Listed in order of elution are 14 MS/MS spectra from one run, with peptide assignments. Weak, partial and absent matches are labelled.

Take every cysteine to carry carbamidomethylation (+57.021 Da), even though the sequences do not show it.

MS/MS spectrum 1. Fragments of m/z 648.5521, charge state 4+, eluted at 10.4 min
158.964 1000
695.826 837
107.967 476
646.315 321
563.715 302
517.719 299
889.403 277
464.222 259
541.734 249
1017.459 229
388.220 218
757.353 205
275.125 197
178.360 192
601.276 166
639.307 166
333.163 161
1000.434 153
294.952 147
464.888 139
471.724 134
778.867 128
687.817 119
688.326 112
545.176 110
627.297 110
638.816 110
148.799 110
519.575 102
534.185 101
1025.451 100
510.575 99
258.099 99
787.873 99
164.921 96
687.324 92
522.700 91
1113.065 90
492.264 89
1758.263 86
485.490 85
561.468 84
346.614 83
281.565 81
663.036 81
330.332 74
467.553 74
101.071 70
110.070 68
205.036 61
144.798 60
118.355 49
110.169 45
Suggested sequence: HHKGGQAHHGTQNPSQDQGNSPSGK, fairly high
What each peak is:
695.826	b13++
646.315	y7+
889.403	y9+
464.222	b13+++
1017.459	y10+
388.220	y4+
757.353	y8-NH3+
275.125	b2+
601.276	y12++
1000.434	y10-NH3+
778.867	b15-H2O++
787.873	b15++
101.071	Q immonium
110.070	H immonium

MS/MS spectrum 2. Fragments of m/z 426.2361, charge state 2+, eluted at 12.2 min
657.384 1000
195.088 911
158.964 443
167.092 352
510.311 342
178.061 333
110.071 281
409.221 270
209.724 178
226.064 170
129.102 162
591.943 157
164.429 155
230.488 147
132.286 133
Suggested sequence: GHFHRVV, medium
What each peak is:
657.384	y5+
195.088	b2+
167.092	a2+
510.311	y4+
110.071	H immonium

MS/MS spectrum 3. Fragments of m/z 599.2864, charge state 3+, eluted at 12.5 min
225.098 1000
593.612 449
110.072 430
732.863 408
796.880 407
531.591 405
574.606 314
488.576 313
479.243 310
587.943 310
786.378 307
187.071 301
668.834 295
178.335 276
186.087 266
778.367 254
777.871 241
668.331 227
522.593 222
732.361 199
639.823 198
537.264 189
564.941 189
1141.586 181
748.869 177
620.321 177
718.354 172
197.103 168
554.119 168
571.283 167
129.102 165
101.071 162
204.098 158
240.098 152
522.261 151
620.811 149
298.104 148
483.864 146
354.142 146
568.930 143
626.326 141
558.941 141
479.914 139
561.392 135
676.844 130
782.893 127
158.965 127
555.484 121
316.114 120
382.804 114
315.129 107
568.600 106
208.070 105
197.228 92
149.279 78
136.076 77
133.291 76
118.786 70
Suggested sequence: SHEVYRQQLHGQEQG, high
What each peak is:
225.098	b2+
593.612	p-NH3+++
110.072	H immonium
796.880	b13++
786.378	y13++
187.071	y2-NH3+
668.834	b11++ isotope
186.087	y2-H2O+
778.367	y13-NH3++ isotope
777.871	y13-NH3++
668.331	b11++
732.361	b12++
639.823	b10++
1141.586	b9+
197.103	a2+
571.283	b9++
101.071	Q immonium
204.098	y2+
354.142	b3+
316.114	y3-NH3+
315.129	y3-H2O+
136.076	Y immonium

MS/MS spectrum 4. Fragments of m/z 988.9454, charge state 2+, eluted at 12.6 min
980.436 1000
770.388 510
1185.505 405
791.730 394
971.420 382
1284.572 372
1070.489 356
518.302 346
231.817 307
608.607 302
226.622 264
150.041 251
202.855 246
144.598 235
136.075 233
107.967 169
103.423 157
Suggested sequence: QYTYHVDANDHDQSRK, fairly high
What each peak is:
980.436	p-NH3++
770.388	y6+
1185.505	y10+
1284.572	y11+
1070.489	y9+
518.302	y4+
136.075	Y immonium

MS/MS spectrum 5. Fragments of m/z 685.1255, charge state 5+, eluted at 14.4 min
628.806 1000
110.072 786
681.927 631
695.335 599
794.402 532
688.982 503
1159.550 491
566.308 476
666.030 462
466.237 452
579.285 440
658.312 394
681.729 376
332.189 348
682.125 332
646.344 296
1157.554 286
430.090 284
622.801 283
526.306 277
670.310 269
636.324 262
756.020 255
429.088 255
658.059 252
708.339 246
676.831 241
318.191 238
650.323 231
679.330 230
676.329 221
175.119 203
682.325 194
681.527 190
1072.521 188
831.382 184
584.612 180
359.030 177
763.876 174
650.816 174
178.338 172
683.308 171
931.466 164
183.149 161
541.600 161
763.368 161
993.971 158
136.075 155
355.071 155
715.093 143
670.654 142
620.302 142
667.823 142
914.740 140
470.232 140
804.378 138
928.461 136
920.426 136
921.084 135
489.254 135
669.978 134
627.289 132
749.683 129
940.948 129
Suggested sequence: RQQLHGQEQGHHGQEEQGLSPEHVEVYER, fairly high
What each peak is:
110.072	H immonium
681.927	p-NH3^5 isotope
695.335	y5+
794.402	y6+
688.982	b18+++
466.237	y7++
579.285	y9++
681.729	p-NH3^5
332.189	b5++
682.125	p-NH3^5 2nd isotope
646.344	b5-NH3+
1157.554	y9+
622.801	y10++
526.306	b4+
670.310	b17+++ isotope
708.339	y18+++
650.323	b11++
679.330	y11++
175.119	y1+
682.325	p-NH3^5 3rd isotope
681.527	p-H2O^5
763.876	y13-NH3++ isotope
931.466	y7+
763.368	y13-NH3++
136.075	Y immonium
920.426	y24+++
489.254	b8++
669.978	b17+++
627.289	b16+++

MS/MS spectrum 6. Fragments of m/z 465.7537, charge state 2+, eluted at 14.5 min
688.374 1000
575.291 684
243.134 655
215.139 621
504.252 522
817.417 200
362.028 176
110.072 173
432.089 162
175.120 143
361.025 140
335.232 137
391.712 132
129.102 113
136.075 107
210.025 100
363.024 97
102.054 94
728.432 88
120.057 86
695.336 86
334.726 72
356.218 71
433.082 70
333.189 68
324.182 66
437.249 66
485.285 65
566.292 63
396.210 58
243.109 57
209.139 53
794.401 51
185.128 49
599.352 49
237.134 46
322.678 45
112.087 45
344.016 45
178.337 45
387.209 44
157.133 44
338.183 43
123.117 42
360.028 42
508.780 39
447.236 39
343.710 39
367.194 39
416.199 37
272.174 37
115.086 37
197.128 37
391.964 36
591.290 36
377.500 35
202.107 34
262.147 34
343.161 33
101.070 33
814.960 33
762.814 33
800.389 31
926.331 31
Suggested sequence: LELAGNASR, high
What each peak is:
688.374	y7+
575.291	y6+
243.134	b2+
215.139	a2+
504.252	y5+
817.417	y8+
175.120	y1+
102.054	E immonium
356.218	b3+
333.189	y3+
243.109	int. AGN
185.128	int. LA
112.087	R-NH3 immonium
157.133	int. LA-CO
447.236	y4+
262.147	y2+
800.389	y8-NH3+

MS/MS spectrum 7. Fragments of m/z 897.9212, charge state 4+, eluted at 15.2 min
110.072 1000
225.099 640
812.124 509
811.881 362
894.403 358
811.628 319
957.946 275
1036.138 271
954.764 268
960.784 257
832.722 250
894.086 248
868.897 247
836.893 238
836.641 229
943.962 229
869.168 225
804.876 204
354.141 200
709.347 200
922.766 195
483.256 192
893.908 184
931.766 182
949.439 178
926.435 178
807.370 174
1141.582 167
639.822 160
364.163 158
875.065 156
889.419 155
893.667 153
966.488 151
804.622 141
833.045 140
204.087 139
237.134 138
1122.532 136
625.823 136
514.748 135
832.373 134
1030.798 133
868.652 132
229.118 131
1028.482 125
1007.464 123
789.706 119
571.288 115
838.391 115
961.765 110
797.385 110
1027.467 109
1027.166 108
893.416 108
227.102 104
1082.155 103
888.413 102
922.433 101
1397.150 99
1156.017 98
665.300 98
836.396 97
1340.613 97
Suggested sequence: SHEVYRQQLHGQEQGHHGQEEQGLSPEHVEV, fairly high
What each peak is:
110.072	H immonium
225.099	b2+
957.946	b16++
1036.138	b27+++
960.784	b25+++
894.086	b23+++
354.141	b3+
709.347	y6+
483.256	y4+
931.766	b24+++
949.439	b16-NH3++
1141.582	b9+
639.822	b10++
364.163	int. PEH
875.065	b22+++
889.419	b15++
893.667	p-NH3++++
966.488	y9+
237.134	int. HV
514.748	b8++
832.373	b21+++
229.118	y2-H2O+
1028.482	b8+
571.288	b9++
893.416	p-H2O++++
227.102	int. PE
1397.150	b24++
1156.017	y21++
1340.613	b23++

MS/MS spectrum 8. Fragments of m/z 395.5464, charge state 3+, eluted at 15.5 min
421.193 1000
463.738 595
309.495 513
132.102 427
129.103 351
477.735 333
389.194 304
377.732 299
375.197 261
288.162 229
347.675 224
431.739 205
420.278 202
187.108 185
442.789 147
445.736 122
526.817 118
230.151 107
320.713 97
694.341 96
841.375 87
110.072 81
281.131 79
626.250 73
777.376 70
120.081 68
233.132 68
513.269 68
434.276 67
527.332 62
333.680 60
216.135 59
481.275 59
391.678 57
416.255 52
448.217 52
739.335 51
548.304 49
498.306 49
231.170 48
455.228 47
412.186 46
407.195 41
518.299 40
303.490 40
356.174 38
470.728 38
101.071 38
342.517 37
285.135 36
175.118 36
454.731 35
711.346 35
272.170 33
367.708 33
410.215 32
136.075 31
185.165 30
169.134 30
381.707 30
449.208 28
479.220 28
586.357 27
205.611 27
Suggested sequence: SKGHFHM[+15.9949]IVI, high
What each peak is:
421.193	b7++
132.102	y1+
477.735	b8++
347.675	b6++
694.341	b6+
841.375	b7+
110.072	H immonium
777.376	b7-CH4SO+
120.081	F immonium
216.135	b2+
231.170	y2+
412.186	b7-H2O++
410.215	b4+
205.611	b4++

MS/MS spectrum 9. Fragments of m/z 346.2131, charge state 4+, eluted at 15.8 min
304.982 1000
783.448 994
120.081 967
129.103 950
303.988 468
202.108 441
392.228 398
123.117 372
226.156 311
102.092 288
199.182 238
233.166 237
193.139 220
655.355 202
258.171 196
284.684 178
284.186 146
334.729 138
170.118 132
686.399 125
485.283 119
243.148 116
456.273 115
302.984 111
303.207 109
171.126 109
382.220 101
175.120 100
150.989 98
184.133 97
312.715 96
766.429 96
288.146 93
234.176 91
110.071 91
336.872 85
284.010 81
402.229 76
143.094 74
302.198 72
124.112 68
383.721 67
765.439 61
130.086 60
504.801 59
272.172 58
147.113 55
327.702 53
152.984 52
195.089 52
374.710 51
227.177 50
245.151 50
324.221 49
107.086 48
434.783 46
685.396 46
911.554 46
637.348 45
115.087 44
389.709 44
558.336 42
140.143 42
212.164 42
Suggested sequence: LLFPKPQRPGTK, high
What each peak is:
783.448	y7+
120.081	F immonium
129.103	y1-H2O+
392.228	y7++
199.182	a2+
686.399	y6+
456.273	y8++
382.220	int. PQR
766.429	y7-NH3+
336.872	y9+++
402.229	y4+
383.721	y7-NH3++
765.439	y7-H2O+
130.086	y1-NH3+
504.801	y9++
147.113	y1+
227.177	b2+
911.554	y8+
558.336	y5+

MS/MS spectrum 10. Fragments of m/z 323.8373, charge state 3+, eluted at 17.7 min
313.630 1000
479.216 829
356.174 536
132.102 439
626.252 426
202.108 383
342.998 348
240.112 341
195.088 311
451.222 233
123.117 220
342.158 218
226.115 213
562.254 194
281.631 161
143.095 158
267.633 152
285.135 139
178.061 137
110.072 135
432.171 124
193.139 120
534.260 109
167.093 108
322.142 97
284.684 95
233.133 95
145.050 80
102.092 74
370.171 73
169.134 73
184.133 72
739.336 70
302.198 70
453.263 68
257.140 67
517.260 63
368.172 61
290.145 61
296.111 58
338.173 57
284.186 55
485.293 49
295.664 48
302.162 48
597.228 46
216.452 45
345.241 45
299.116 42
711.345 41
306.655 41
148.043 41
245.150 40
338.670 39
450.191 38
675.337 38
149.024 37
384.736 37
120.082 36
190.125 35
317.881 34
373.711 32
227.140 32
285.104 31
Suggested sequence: GHFHM[+15.9949]IVI, high
What each peak is:
313.630	b5++
479.216	b4+
132.102	y1+
626.252	b5+
240.112	b4++
195.088	b2+
451.222	a4+
342.158	b3+
562.254	b5-CH4SO+
285.135	int. HF
110.072	H immonium
432.171	int. FHM[+15.9949]
167.093	a2+
370.171	b6++
739.336	b6+
257.140	int. HF-CO
711.345	a6+
675.337	b6-CH4SO+
120.082	F immonium
285.104	int. HM[+15.9949]

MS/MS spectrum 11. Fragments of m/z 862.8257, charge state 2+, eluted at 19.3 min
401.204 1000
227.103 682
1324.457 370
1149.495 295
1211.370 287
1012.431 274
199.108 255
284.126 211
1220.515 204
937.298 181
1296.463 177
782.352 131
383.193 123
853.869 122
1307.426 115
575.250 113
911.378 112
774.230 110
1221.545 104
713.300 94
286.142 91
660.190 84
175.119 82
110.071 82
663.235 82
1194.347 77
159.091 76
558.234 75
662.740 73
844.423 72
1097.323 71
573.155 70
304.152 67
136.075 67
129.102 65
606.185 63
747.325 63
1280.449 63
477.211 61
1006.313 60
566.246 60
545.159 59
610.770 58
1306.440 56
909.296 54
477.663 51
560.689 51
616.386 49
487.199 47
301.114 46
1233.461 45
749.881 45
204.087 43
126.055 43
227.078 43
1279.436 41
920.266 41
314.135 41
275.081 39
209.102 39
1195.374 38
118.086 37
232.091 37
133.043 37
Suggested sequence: CCDHSNYCNLPEGV, high
What each peak is:
401.204	y4+
227.103	int. PE
1324.457	b10+
1211.370	b9+
199.108	int. PE-CO
284.126	int. PEG
937.298	b7+
1296.463	a10+
383.193	y4-H2O+
1307.426	b10-NH3+
774.230	b6+
286.142	y3-H2O+
660.190	b5+
110.071	H immonium
663.235	b10++ isotope
1194.347	b9-NH3+
662.740	b10++
1097.323	b8+
573.155	b4+
304.152	y3+
136.075	Y immonium
606.185	b9++
545.159	a4+
1306.440	b10-H2O+
909.296	a7+
920.266	b7-NH3+
275.081	int. CN
118.086	y1+
133.043	a1+

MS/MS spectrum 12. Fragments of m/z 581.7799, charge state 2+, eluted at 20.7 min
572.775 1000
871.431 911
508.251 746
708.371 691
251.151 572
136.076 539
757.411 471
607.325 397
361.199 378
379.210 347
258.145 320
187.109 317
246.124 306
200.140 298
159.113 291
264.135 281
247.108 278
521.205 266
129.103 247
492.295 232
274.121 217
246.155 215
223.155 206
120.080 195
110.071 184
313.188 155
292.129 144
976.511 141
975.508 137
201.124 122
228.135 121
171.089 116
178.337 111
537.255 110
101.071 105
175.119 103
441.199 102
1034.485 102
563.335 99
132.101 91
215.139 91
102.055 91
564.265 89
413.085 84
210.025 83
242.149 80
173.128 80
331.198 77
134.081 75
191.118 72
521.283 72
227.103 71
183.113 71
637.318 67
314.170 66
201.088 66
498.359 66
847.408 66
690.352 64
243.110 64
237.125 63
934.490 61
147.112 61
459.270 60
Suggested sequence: QYYTVFDRA, high
What each peak is:
572.775	p-H2O++
871.431	y7+
508.251	y4+
708.371	y6+
136.076	Y immonium
607.325	y5+
264.135	a2+
274.121	b2-H2O+
246.155	y2+
120.080	F immonium
292.129	b2+
201.124	int. TV
537.255	b8++
101.071	a1+
1034.485	y8+
173.128	int. TV-CO
183.113	int. TV-H2O
690.352	y6-H2O+

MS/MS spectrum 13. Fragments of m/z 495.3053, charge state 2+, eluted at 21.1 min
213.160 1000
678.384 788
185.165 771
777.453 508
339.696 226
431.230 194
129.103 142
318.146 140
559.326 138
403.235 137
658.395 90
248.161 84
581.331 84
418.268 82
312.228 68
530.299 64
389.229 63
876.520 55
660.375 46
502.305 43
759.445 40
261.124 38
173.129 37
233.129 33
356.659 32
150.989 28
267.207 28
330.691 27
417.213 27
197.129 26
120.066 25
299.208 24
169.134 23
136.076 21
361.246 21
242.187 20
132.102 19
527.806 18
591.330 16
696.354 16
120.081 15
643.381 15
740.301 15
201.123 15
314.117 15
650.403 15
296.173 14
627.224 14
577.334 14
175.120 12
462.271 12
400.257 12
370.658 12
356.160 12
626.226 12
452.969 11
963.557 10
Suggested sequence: LVVPYGLKT, high
What each peak is:
213.160	b2+
678.384	y6+
185.165	a2+
777.453	y7+
339.696	y6++
431.230	int. PYGL
318.146	int. PYG
559.326	int. PYGLK
248.161	y2+
581.331	y5+
418.268	y4+
312.228	b3+
389.229	y7++
876.520	y8+
660.375	y6-H2O+
759.445	y7-H2O+
261.124	int. PY
233.129	int. PY-CO
330.691	y6-H2O++
417.213	int. VPYG
197.129	int. VP
120.066	y1+
299.208	int. GLK
169.134	int. VP-CO
136.076	Y immonium
361.246	y3+
242.187	int. LK
201.123	y4-NH3++
462.271	int. YGLK
400.257	y4-H2O+

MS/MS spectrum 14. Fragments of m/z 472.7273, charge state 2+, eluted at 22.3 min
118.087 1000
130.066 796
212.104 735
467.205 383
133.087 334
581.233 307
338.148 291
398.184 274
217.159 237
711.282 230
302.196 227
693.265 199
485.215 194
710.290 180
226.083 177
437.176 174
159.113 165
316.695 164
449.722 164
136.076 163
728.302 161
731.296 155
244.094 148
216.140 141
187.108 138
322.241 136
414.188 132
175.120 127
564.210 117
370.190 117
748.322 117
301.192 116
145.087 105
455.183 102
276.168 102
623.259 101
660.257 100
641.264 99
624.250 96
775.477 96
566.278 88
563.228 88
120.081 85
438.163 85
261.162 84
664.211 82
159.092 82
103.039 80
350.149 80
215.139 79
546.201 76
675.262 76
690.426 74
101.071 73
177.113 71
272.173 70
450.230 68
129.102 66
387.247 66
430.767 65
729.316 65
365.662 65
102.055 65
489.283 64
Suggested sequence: ENPNWSVV, high
What each peak is:
118.087	y1+
398.184	int. PNW
217.159	y2+
711.282	b6-NH3+
485.215	int. PNWS
710.290	b6-H2O+
226.083	b2-H2O+
437.176	b4-H2O+
728.302	b6+
244.094	b2+
455.183	b4+
623.259	b5-H2O+
641.264	b5+
624.250	b5-NH3+
438.163	b4-NH3+
159.092	W immonium
102.055	a1+

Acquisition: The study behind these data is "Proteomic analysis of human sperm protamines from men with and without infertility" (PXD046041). The sample was prepared from Homo sapiens. Recorded for this sample: material: sperm; extract: acid-extracted protamines, gel bands of protamine 1 and 2. Proteins were subjected to digestion with trypsin. Recorded on Orbitrap Fusion Lumos.